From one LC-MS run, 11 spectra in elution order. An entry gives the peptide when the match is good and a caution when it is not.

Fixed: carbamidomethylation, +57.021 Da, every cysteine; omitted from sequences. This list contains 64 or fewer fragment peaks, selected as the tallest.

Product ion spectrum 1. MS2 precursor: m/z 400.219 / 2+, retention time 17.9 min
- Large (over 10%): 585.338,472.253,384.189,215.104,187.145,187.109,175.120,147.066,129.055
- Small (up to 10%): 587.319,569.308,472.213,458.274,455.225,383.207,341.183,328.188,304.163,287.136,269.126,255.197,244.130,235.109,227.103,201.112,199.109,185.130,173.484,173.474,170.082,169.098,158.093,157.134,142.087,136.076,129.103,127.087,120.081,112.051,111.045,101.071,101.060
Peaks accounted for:
  175.120 y1
  304.163 y2
  472.253 y4
  585.338 y5
  215.104 b2
  328.188 b3
  158.093 y1-NH3
  287.136 y2-NH3
  383.207 y3-H2O
  384.189 y3-NH3
  455.225 y4-NH3
  187.109 a2
  157.134 int(IA-CO)
  169.098 int(AP)
  185.130 int(IA)
  199.109 int(PE-CO)
  227.103 int(PE)
Match: DVIAPER, probability 90%
Calculated monoisotopic mass: 798.4236 Da | Species: Nitratidesulfovibrio vulgaris

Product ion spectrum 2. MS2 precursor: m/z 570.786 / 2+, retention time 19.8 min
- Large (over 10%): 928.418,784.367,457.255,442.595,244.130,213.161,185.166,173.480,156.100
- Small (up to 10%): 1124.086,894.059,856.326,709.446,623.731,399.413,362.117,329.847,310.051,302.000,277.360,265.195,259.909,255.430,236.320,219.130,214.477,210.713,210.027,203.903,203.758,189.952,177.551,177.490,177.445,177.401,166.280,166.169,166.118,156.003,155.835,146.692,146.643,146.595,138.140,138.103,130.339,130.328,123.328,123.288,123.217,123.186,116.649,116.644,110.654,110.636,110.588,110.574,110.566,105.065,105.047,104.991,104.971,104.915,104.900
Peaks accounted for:
  457.255 y4
  784.367 y7
  928.418 y9
  213.161 b2
  185.166 a2
Match: VIGSPDDPNAR, probability 90%
Calculated monoisotopic mass: 1139.5571 Da | Species: Nitratidesulfovibrio vulgaris

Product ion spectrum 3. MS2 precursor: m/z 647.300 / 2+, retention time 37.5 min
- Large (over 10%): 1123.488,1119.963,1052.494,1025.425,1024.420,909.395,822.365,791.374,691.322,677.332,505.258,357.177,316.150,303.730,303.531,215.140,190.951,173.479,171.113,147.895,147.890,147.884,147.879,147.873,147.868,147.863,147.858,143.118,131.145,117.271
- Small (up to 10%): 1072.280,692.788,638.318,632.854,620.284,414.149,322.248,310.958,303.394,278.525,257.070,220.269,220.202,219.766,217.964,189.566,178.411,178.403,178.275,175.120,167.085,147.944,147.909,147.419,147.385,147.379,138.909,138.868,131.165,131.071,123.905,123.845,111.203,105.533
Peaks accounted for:
  175.120 y1
  505.258 y4
  620.284 y5
  691.322 y6
  822.365 y7
  909.395 y8
  1024.420 y9
  1123.488 y10
  171.113 b2
  143.118 a2
Match: AVVDSMADCVAR, probability 99%
Calculated monoisotopic mass: 1292.5853 Da | Species: Nitratidesulfovibrio vulgaris

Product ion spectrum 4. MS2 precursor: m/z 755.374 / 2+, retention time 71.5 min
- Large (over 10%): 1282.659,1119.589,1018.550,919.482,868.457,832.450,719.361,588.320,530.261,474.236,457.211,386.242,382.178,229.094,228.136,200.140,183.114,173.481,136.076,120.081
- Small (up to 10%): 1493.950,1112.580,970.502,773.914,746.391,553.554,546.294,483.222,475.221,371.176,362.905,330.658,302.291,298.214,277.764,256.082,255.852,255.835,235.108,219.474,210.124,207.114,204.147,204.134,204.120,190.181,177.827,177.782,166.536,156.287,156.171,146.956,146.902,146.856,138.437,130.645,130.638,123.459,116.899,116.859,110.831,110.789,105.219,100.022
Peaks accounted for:
  386.242 y4
  868.457 y9
  235.108 b2
  382.178 b3
  200.140 y2-H2O
  207.114 a2
  120.081 imm. F
Match: SFFLM[Oxidation]PGEAQPAAK, probability 90%
Calculated monoisotopic mass: 1508.7334 Da | Species: Nitratidesulfovibrio vulgaris
Probably co-isolated: QVYTVSIMPCIAK/2 at m/z 755.39, with b2 228.136, y5 588.320, y6 719.361, y10 1119.589, y11 1282.659

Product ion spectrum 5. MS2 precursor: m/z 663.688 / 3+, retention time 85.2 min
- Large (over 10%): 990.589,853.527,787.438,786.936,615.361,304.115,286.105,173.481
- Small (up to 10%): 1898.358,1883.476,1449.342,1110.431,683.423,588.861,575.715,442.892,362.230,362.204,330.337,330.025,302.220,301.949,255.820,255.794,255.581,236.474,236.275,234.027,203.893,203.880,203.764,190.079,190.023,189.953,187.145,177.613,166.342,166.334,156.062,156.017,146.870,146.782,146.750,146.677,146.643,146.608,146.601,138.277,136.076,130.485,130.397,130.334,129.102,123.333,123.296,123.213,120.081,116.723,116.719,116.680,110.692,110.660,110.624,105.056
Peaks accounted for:
  683.423 y7
  853.527 y9
  990.589 y10
  615.361 y13^2
  786.936 y17^2
  304.115 b3
  286.105 b3-H2O
Match: SDTISAANPAAHGILGIAPGR, probability 90%
Calculated monoisotopic mass: 1988.0439 Da | Species: Nitratidesulfovibrio vulgaris

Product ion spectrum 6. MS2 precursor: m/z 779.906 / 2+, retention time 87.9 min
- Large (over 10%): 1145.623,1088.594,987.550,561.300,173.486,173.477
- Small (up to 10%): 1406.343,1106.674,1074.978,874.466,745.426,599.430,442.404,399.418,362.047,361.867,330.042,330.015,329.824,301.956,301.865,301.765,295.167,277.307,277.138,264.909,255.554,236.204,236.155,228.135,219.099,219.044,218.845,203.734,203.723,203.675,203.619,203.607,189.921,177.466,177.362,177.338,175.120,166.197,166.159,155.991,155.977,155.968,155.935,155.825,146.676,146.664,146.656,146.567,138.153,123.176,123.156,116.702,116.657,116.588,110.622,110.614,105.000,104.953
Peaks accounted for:
  175.120 y1
  561.300 y5
  745.426 y7
  874.466 y8
  987.550 y9
  1088.594 y10
  1145.623 y11
Match: ADVQGTLEAISEAVR, probability 99%
Calculated monoisotopic mass: 1557.7999 Da | Species: Nitratidesulfovibrio vulgaris

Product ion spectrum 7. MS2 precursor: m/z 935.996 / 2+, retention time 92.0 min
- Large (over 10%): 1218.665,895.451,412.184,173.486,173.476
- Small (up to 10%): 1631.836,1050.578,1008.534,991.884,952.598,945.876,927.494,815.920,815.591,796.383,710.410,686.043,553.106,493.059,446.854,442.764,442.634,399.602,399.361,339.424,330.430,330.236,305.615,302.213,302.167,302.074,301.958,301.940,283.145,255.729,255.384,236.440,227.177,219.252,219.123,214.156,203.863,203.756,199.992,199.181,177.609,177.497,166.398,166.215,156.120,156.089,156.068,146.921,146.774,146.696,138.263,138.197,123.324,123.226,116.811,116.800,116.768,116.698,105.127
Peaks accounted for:
  796.383 y7
  895.451 y8
  1008.534 y9
  1218.665 y11
  214.156 a2
  927.494 p-NH3^2
Match: QLPAENPLLVYCAIGGR, probability 90%
Calculated monoisotopic mass: 1869.9771 Da | Species: Nitratidesulfovibrio vulgaris

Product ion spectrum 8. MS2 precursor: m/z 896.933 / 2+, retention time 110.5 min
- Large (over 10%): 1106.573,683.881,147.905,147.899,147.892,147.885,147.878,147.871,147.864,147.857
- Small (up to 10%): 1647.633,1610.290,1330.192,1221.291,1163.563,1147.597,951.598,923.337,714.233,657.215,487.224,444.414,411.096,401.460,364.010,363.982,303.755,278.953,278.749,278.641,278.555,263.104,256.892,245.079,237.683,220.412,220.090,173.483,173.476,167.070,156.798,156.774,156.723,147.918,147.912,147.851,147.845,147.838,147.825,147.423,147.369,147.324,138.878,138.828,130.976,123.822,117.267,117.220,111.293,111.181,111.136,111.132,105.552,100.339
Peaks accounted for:
  1106.573 y9
  487.224 b4
Match: [Gln->pyro-Glu]-QLFDEAPCYIAVIDR, probability 60% / other, probability 40%

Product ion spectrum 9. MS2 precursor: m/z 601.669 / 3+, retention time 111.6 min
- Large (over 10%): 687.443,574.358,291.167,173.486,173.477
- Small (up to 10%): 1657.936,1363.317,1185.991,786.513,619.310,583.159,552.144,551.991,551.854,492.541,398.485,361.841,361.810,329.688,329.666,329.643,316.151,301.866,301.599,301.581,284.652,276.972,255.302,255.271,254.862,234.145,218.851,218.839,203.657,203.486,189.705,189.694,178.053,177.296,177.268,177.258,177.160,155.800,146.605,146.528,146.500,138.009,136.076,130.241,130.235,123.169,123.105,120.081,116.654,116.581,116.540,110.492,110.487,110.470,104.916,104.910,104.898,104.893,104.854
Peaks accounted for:
  234.145 y2
  291.167 y3
  574.358 y6
  687.443 y7
  786.513 y8
  619.310 b6
  120.081 imm. F
Match: FGVSLDPATEVIGLIGSK, probability 90%
Calculated monoisotopic mass: 1801.9826 Da | Species: Nitratidesulfovibrio vulgaris

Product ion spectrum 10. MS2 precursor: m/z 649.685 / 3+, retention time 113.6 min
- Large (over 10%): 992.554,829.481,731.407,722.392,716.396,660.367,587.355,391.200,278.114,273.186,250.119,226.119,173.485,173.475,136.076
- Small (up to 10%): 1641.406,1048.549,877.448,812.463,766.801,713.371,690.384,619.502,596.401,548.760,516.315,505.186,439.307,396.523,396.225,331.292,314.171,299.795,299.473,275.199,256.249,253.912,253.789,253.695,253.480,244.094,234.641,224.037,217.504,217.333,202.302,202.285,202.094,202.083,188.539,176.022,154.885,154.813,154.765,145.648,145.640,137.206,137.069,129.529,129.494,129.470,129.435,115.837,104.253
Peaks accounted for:
  660.367 y6
  731.407 y7
  1048.549 y10
  722.392 y14^2
  278.114 b2
  391.200 b3
  690.384 y14-CH4SO^2
  250.119 a2
  396.225 int(LPQG)
  136.076 imm. Y
Match: NYLLPQGLGM[Oxidation]LASQANLK, probability 90%
Calculated monoisotopic mass: 1946.0295 Da | Species: Nitratidesulfovibrio vulgaris

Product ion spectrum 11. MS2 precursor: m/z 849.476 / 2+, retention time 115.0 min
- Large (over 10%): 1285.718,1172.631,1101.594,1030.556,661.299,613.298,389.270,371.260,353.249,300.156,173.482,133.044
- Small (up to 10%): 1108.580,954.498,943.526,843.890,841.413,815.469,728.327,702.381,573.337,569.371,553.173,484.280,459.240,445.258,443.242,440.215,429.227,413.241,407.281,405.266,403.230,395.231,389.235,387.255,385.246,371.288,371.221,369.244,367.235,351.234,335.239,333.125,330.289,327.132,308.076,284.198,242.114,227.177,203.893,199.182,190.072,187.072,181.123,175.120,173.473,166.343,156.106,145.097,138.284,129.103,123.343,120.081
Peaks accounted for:
  175.120 y1
  403.230 y3
  573.337 y5
  702.381 y6
  815.469 y7
  943.526 y8
  1030.556 y9
  1101.594 y10
  1172.631 y11
  1285.718 y12
  187.072 b2
  300.156 b3
  413.241 b4
  395.231 b4-H2O
  385.246 a4
  284.198 int(GLL)
Match: EGLLLAASQLEGIVER, probability 99%
Calculated monoisotopic mass: 1696.9359 Da | Species: Nitratidesulfovibrio vulgaris

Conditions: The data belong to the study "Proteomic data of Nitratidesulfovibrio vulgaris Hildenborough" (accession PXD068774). The sample originates from Nitratidesulfovibrio vulgaris str. Hildenborough. Sample details: strain: Hildenborough DSM 644; material: whole cell pellet; treatment: no sulfamethoxazole; dose: 0 µM; medium: hydrogen, acetate, sulfate; time: day 31, late stationary phase; extract: tryptic digest of crude extract. The digest was prepared with trypsin. Note that the data were acquired on Orbitrap Fusion with HCD fragmentation.